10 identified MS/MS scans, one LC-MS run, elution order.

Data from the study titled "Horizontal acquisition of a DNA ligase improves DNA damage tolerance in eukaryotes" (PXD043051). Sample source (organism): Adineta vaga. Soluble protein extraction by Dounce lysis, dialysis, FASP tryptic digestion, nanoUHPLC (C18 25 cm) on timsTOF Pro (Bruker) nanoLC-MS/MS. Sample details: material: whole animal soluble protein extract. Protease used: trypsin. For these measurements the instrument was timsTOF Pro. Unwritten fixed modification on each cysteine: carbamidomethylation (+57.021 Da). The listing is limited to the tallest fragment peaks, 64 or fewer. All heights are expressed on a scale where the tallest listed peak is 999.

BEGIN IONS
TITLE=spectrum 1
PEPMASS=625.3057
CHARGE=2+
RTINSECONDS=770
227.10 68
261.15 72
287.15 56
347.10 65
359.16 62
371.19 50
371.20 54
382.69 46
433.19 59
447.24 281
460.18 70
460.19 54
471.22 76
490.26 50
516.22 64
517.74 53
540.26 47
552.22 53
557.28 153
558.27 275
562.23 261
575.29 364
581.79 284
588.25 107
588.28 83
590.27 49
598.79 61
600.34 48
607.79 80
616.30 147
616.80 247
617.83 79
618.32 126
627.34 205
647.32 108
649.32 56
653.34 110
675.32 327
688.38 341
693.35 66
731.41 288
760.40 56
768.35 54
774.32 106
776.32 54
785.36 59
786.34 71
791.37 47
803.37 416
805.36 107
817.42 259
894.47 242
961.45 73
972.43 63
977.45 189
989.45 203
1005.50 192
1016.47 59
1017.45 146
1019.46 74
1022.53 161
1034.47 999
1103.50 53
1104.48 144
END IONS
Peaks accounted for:
y2 +NK	261.15
y3 +W	447.24
y4 +Q	575.29
y5 +I	688.38
y6 +E	817.42
y7 +C	977.45
y8 +G	1034.47
y8 2+	517.74
y9 2+ +K	581.79
b4	433.19
b5 +E	562.23
b6 +I	675.32
b7 +Q	803.37
b8 +W	989.45
b9 +N	1103.50
y4-H2O	557.28
y4-NH3	558.27
y8-H2O	1016.47
y8-NH3	1017.45
b7-H2O	785.36
b7-NH3	786.34
b8-NH3	972.43
a6	647.32
a8	961.45
precursor-H2O 2+	616.30
precursor-NH3 2+	616.80
internal GCE	347.10
internal EIQ	371.19
Proposed sequence: SKGCEIQWNK (confidence 99%)
PTMs: only the fixed ones
Error: +3.8 ppm
Cleavages seen: 9 of 9

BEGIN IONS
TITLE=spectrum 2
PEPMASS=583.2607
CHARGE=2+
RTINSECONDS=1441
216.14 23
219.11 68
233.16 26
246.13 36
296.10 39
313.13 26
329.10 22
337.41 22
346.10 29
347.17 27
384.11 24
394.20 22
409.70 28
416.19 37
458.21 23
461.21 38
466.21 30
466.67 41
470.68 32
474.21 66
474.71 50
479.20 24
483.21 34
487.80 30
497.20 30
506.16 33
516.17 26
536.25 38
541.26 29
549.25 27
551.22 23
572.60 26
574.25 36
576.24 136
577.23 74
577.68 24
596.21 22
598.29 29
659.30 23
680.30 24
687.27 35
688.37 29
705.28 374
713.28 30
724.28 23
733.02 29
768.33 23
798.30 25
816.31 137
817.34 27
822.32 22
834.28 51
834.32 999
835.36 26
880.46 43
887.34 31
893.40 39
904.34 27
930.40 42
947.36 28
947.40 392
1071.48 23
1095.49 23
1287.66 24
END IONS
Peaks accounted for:
y3 +DGR	347.17
y4 +N	461.21
y5 +D	576.24
y6 +E	705.28
y7 +E	834.32
y8 +I	947.40
y8 2+	474.21
b2 +AF	219.11
y6-H2O	687.27
y7-H2O	816.31
y8-NH3	930.40
precursor-H2O 2+	574.25
Proposed sequence: AFIEEDNDGR (confidence 99%)
PTMs: none
Error: +1.8 ppm
Cleavages seen: 6 of 9

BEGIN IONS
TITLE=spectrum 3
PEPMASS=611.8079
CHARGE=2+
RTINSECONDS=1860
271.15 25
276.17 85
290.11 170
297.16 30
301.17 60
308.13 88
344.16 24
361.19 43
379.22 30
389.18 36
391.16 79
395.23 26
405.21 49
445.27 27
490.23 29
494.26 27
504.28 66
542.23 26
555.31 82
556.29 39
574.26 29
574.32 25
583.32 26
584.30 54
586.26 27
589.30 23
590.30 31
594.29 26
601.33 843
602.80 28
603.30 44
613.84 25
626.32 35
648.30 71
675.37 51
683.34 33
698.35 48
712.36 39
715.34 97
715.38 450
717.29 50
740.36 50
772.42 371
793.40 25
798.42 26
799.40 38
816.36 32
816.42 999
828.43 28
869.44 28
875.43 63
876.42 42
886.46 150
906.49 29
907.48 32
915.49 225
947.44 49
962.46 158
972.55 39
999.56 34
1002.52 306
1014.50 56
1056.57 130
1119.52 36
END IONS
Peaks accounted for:
y2 +TR	276.17
y3 +E	405.21
y4 +V	504.28
y5 +P	601.33
y5 2+	301.17
y6 +N	715.38
y7 +T	816.42
y8 +V	915.49
y9 +S	1002.52
b3 +GYS	308.13
b9	947.44
y5-H2O	583.32
y5-NH3	584.30
y6-NH3	698.35
y7-H2O	798.42
y7-NH3	799.40
b3-H2O	290.11
b4-H2O	389.18
b5-H2O	490.23
precursor-H2O 2+	602.80
precursor-NH3 2+	603.30
Proposed sequence: GYSVTNPVETR (confidence 99%)
PTMs: none
Error: +1.9 ppm
Cleavages seen: 8 of 10
Source protein: Phosphomannomutase (EDS130_LOCUS28449, A0A815AM44)
Residues: 250-260

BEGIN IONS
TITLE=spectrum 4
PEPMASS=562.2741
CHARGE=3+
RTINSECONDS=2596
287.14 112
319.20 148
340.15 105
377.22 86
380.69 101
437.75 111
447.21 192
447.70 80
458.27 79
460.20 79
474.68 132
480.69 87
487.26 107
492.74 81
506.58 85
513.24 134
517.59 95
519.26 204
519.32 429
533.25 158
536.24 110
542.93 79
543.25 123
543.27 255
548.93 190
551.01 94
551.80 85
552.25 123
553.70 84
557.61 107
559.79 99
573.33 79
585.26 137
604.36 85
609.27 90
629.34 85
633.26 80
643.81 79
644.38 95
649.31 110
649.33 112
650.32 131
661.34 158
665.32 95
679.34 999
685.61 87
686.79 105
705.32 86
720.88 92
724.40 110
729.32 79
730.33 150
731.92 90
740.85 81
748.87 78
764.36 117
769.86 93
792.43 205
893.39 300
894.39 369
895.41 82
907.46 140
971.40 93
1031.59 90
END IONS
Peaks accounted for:
y3 +ATK	319.20
y5 +IS	519.32
y6 +C	679.34
y7 +I	792.43
y8 +D	907.46
b4	536.24
b5 +I	649.31
b7 +ED	893.39
b7 2+	447.21
b13 2+	769.86
y6-H2O	661.34
Proposed sequence: YKEDIEDICISATK (confidence 99%)
PTMs: only the fixed ones
Error: -1.2 ppm
Cleavages seen: 8 of 13

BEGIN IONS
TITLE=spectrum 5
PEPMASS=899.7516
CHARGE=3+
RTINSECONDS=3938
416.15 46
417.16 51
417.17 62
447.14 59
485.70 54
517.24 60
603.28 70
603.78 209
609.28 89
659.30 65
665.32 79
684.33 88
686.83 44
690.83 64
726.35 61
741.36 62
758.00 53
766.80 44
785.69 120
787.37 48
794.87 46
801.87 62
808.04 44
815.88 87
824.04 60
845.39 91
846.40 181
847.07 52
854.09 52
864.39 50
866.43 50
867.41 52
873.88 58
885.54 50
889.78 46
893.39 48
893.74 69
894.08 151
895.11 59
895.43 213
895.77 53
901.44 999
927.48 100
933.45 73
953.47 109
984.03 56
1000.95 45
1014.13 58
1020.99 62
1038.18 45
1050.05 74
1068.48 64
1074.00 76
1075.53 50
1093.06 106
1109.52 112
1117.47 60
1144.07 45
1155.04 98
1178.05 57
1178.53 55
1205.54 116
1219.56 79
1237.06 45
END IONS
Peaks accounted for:
y8	866.43
y9 +S	953.47
y10 +D	1068.48
y11 +H	1205.54
y11 2+	603.28
y13 2+ +LY	741.36
y19 2+	1109.52
y20 2+ +H	1178.05
y20 3+	785.69
y21 3+ +D	824.04
b8 2+	485.70
b9 +F	1117.47
b11 2+ +VL	665.32
b14-NH3 2+	864.39
precursor-H2O 3+	893.74
precursor-NH3 3+	894.08
Proposed sequence: NIDHNDFNFVLYHDSPASTTFDK (confidence 90%)
PTMs: none
Error: +6.9 ppm
Cleavages seen: 11 of 22

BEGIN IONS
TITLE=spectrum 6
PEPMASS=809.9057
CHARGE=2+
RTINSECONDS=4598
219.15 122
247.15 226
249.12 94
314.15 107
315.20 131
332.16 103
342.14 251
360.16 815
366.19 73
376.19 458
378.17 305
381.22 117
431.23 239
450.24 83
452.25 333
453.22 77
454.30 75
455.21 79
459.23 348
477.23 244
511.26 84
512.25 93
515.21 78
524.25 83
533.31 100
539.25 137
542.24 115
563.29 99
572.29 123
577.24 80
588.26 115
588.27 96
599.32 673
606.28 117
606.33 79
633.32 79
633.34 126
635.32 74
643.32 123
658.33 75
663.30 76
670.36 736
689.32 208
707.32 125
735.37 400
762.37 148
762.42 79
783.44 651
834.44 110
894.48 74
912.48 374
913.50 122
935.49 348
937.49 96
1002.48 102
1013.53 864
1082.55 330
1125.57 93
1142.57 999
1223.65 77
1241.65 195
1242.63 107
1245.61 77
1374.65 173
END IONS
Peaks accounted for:
y3 +YAK	381.22
y4 +A	452.25
y5 +F	599.32
y6 +A	670.36
y7 +L	783.44
y8 +E	912.48
y9 +T	1013.53
y10 +E	1142.57
y11 +V	1241.65
b3 +ETF	378.17
b4 +V	477.23
b5 +E	606.28
b6 +T	707.32
y8-H2O	894.48
y11-H2O	1223.65
b3-H2O	360.16
b4-H2O	459.23
b5-H2O	588.27
b6-H2O	689.32
b9-H2O	1002.48
internal TF	249.12
internal FVE	376.19
Proposed sequence: ETFVETELAFAYAK (confidence 99%)
PTMs: none
Error: +2.6 ppm
Cleavages seen: 9 of 13

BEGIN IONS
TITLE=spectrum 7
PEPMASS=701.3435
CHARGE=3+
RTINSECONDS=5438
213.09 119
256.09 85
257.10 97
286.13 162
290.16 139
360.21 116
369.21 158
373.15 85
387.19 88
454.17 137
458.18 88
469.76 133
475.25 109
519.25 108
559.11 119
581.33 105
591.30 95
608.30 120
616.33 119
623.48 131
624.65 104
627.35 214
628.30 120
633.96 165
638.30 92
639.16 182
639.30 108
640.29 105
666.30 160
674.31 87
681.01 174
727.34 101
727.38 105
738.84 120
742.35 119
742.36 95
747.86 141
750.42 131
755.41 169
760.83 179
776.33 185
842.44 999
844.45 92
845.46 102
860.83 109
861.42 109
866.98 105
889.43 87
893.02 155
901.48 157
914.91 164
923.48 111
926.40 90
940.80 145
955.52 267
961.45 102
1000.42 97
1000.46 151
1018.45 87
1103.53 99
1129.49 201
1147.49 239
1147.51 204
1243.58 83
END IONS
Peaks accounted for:
y5	627.35
y6 +Q	755.41
y7 +S	842.44
y8 +L	955.52
b4	519.25
b6 +HA	727.34
b8 +YA	961.45
b9 +G	1018.45
b10 +E	1147.51
b12 2+ +LS	674.31
y8-NH3 2+	469.76
b5-H2O	638.30
b9-H2O	1000.46
b10-H2O	1129.49
internal GELS	387.19
Proposed sequence: EELFHAYAGELSQFFVSK (confidence 90%)
PTMs: none
Error: -3.3 ppm
Cleavages seen: 8 of 17
Source protein: Uncharacterized protein (IZO911_LOCUS19031, A0A814IJG2)
Residues: 386-403

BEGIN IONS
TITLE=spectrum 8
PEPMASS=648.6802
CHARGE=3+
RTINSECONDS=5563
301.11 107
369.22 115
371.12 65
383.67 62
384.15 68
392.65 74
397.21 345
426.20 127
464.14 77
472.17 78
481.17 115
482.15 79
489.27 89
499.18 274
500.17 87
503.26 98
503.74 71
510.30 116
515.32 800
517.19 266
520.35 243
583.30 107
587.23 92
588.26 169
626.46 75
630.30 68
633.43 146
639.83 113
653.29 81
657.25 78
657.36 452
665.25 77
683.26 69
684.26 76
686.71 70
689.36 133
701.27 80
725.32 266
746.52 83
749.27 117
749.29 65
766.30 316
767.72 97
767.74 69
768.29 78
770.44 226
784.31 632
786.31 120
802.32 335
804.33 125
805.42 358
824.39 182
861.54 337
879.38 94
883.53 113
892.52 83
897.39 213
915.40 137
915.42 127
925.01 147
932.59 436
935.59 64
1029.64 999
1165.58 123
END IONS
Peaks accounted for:
y4	520.35
y5 +I	633.43
y6 +I	746.52
y7 +D	861.54
y8 +A	932.59
y9 +P	1029.64
y9 2+	515.32
b5	517.19
b7 +PS	701.27
b8 +T	802.32
b5-H2O	499.18
b7-H2O	683.26
b8-H2O	784.31
internal GDQ	301.11
internal IPAD	397.21
internal DIIF	489.27
internal PADII	510.30
Proposed sequence: EGDQSPSTIPADIIFIIK (confidence 99%)
PTMs: none
Error: -3.3 ppm
Cleavages seen: 9 of 17

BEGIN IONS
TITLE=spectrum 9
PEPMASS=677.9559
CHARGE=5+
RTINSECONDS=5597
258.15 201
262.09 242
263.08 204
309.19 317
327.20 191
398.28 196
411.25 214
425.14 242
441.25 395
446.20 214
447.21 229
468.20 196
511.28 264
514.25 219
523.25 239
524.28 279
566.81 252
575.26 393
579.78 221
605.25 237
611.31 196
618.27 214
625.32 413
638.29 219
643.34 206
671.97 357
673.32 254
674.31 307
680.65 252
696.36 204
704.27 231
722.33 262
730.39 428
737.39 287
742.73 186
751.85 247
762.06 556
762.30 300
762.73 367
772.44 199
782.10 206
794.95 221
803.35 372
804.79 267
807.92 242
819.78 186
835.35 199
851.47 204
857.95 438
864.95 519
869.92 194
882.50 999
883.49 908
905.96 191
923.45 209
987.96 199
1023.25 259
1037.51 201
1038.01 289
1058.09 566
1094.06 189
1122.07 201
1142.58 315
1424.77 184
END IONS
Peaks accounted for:
y3 +VHR	411.25
y7	882.50
b2 +CT	262.09
b4 +IA	446.20
b5 +E	575.26
b6 +V	674.31
b7 +E	803.35
Proposed sequence: CTIAEVEEIVEVGELKPDEIHIPNIFVHR (confidence 90%)
PTMs: only the fixed ones
Error: +1.3 ppm
Cleavages seen: 7 of 28

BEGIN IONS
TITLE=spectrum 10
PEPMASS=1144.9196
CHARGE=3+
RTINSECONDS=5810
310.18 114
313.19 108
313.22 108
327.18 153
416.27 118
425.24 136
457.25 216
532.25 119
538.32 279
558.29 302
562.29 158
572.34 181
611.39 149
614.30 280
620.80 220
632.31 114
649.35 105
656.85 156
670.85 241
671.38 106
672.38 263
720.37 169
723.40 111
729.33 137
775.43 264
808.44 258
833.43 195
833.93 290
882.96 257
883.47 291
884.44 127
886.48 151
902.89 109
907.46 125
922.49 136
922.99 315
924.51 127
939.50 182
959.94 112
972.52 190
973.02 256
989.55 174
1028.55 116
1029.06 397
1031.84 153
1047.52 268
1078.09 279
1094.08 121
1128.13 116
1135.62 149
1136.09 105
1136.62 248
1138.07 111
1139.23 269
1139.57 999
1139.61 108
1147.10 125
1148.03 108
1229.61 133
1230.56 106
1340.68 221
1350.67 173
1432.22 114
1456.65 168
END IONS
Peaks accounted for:
y2 +YK	310.18
y3 +F	457.25
y4 +T	558.29
y5 +I	671.38
y6 +H	808.44
y9 2+ +MDW	620.80
y11 +TD	1456.65
y14 2+ +VLV	884.44
b8	989.55
b11 +HDV	1340.68
b11 2+	670.85
b14 2+ +PLD	833.43
b15 2+ +V	882.96
b16 2+ +L	939.50
precursor-NH3 3+	1139.23
internal DVPL	425.24
internal PLDVL	538.32
b14 2+ isotope	833.93
precursor-NH3 3+ isotope	1139.57
Proposed sequence: QIITEYIQHDVPLDVLVTDMDWHITFYK (confidence 90%)
PTMs: none
Error: +7.5 ppm
Cleavages seen: 12 of 27